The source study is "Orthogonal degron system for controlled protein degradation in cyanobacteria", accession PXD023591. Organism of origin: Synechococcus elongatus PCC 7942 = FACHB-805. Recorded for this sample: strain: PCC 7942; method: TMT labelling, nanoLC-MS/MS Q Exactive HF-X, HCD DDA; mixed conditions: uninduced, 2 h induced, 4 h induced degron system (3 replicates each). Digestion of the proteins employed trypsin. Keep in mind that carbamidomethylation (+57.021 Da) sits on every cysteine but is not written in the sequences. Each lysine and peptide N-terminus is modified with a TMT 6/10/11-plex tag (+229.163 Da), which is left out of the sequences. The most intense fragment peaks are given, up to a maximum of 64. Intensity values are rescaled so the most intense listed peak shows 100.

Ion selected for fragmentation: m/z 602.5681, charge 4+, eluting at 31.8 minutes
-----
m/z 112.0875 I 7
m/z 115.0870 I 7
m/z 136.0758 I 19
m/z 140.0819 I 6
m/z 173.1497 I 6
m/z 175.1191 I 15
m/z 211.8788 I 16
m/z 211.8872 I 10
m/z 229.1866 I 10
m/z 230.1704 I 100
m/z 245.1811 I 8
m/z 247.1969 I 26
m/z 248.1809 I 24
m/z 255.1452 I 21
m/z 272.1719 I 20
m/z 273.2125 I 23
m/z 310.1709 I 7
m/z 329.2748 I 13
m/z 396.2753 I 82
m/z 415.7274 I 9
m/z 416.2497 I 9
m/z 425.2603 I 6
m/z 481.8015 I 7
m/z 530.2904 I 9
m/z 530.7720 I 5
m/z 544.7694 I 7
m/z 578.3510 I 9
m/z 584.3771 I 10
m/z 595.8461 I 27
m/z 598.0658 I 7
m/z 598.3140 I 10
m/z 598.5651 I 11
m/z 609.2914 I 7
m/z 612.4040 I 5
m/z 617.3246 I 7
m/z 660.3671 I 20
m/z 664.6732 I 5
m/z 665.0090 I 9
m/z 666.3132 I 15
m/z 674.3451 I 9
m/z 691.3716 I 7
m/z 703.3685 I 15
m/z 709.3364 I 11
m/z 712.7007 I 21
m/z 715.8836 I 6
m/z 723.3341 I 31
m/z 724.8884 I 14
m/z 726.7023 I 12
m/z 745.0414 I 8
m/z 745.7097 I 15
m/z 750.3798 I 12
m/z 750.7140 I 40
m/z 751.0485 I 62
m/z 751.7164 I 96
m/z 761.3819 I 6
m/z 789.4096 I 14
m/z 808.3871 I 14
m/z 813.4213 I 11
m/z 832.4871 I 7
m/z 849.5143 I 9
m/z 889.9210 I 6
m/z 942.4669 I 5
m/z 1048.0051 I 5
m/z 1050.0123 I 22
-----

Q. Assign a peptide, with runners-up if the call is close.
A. {"WNSGREEEGGNLGYKPR": 0.99}

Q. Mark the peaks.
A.
imm(R-NH3) 112.09
imm(Y) 136.08
y1 175.12
cleaved tag 230.17
y2-NH3 255.15
y2 272.17
b5(2+) 415.73
b1 416.25
y5(2+) 425.26
y6(2+) 481.80
b2 530.29
b7(2+) 544.77
GYK internal 578.35
y9(2+) 595.85
p-H2O(4+) 598.07
p-NH3(4+) 598.31
p-NH3(4+) M+1 598.57
b8(2+) 609.29
y3-NH3 612.40
b3 617.32
y10(2+) 660.37
y16(3+) 664.67
y16(3+) M+1 665.01
b10(2+) 666.31
b4 674.35
b15(3+) 712.70
y11-H2O(2+) 715.88
b11(2+) 723.33
y11(2+) 724.89
y12(2+) 789.41
b13(2+) 808.39
b5-NH3 813.42
y5-NH3 832.49
y5 849.51
b14(2+) 889.92
b6-NH3 942.47

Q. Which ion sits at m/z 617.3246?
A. The signal at m/z 617.3246 is annotated b3: the first 3 residues (WNS), charge 1+.